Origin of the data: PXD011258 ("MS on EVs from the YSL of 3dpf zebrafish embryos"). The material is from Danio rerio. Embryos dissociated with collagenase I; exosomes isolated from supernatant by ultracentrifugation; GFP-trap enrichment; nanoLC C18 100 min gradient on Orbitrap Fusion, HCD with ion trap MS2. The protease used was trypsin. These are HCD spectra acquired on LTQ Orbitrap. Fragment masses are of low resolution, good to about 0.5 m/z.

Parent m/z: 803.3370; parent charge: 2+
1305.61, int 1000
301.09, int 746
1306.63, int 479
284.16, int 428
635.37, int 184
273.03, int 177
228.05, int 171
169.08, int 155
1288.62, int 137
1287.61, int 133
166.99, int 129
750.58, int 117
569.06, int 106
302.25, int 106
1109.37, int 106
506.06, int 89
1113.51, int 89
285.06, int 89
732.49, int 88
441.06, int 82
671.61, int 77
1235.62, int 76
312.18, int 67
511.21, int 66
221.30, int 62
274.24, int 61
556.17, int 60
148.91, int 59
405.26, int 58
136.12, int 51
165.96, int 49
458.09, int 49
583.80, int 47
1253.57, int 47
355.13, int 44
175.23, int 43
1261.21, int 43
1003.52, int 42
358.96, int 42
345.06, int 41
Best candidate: YHPVDEDDETTER - 99%
PTMs: none | Calculated monoisotopic mass: 1604.6591 Da | Explained intensity: 57% | Backbone bonds with an ion: 7 of 12 | Protein match: Fibronectin (fn1a, B0S602) | Location: 1395-1407
Labelled peaks:
1305.61, int 1000 = y11
301.09, int 746 = b2
1306.63, int 479 = y11 isotope
284.16, int 428 = ?
635.37, int 184 = y5
273.03, int 177 = a2
228.05, int 171 = ?
169.08, int 155 = ?
1288.62, int 137 = y11-17
1287.61, int 133 = y11-18
166.99, int 129 = ?
750.58, int 117 = y6
569.06, int 106 = ?
302.25, int 106 = ?
1109.37, int 106 = y9
506.06, int 89 = y4
1113.51, int 89 = ?
285.06, int 89 = ?
732.49, int 88 = ?
441.06, int 82 = ?
671.61, int 77 = ?
1235.62, int 76 = ?
312.18, int 67 = ?
511.21, int 66 = ?
221.30, int 62 = ?
274.24, int 61 = ?
556.17, int 60 = ?
148.91, int 59 = ?
405.26, int 58 = y3
136.12, int 51 = ?
165.96, int 49 = ?
458.09, int 49 = ?
583.80, int 47 = ?
1253.57, int 47 = ?
355.13, int 44 = ?
175.23, int 43 = y1
1261.21, int 43 = ?
1003.52, int 42 = ?
358.96, int 42 = ?
345.06, int 41 = ?